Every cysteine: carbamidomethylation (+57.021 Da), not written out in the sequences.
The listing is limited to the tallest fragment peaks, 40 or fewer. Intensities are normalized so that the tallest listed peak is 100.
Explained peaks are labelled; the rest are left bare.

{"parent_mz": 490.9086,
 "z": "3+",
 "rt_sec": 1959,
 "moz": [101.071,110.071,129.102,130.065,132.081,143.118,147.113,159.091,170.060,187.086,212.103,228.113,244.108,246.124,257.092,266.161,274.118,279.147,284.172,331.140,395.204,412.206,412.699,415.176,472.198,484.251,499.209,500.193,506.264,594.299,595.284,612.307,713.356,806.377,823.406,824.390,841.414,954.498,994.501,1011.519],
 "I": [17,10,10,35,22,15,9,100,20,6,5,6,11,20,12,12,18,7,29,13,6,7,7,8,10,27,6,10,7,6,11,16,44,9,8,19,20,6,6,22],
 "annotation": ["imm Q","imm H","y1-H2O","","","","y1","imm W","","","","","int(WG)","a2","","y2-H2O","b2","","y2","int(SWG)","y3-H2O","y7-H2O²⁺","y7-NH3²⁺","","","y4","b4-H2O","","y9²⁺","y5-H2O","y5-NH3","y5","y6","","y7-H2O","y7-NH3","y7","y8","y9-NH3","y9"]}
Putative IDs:
- WSWGIQTQAEHK	confident
Molecular formula: C67H95N19O19
Theoretical neutral mass: 1469.7052 Da
Error: -0.8 ppm
Explained intensity: 74%
Cleavages seen: 9 of 11
Neutral mass: 1469.704 Da

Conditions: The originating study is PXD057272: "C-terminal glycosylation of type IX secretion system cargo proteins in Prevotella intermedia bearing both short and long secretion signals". Biological source: Prevotella intermedia ATCC 25611 = DSM 20706. The sample: strain: ATCC 25611; medium: brain-heart infusion and tryptic soy broth with hemin, vitamin K and cysteine; time: 24 h growth. Protein cleavage by trypsin. Acquisition was done on Orbitrap Fusion Lumos.